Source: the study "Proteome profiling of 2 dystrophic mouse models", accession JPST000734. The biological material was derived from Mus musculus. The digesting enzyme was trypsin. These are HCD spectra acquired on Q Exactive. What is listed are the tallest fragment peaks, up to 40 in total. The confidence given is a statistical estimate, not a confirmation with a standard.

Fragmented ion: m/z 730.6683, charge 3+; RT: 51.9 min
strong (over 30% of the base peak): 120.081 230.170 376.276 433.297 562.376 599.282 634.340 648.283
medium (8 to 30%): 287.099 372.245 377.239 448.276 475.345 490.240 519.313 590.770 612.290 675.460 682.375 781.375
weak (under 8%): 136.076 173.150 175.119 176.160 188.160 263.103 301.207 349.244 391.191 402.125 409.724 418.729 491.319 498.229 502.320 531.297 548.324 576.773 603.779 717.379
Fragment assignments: b1 = 301.207, b2 = 372.245, b3 = 519.313, b4 = 634.340, b5 = 781.375, b5-CH4SO = 717.379, a3 = 491.319, immonium F = 120.081, cleaved tag = 230.170
Suggested sequence: [TMT6plex]-AAFDM[Oxidation]FDADGGGDISVK[Succinyl]E (tentative)
Measured neutral mass: 2188.983 Da